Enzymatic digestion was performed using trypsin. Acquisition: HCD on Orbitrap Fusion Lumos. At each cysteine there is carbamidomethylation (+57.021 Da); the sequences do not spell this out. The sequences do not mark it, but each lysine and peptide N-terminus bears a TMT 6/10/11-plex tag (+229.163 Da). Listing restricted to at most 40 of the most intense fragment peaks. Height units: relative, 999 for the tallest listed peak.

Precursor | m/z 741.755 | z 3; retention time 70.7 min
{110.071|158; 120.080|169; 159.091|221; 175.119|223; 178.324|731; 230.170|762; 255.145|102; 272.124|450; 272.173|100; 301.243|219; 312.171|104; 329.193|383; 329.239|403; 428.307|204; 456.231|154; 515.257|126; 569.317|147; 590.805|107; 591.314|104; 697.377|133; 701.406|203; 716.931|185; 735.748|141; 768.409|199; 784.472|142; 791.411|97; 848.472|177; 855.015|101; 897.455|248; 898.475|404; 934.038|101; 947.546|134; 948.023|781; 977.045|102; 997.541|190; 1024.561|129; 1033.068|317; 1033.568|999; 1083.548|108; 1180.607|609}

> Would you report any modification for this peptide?
No, nothing to report.

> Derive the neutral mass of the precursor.
2222.243 Da, calculated as (m/z − 1.00728) × 3.

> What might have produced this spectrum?
VVGSEFVQKYLGEGPR
Assignment confidence: 0.99
Alternative assignments: -

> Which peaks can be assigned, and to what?
- immonium F, 120.080
- y1, 175.119
- tag ion, 230.170
- y2-NH3, 255.145
- y2, 272.173
- a1, 301.243
- y3-NH3, 312.171
- y3, 329.193
- b1, 329.239
- b2, 428.307
- y5, 515.257
- b5, 701.406
- b9^2, 716.931
- parent-H2O^3, 735.748
- y7, 791.411
- b6, 848.472
- b11^2, 855.015
- y14^2, 898.475
- b7, 947.546
- b13^2, 948.023

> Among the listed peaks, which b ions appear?
b1, b2, b5, b6, b7, b9, b11 and b13.

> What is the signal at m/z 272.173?
The peak at m/z 272.173 is assigned to y2, which represents the last 2 residues (PR), charge 1+.

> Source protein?
26S proteasome regulatory subunit 6B (PSMC4, P43686), residues 230 to 245.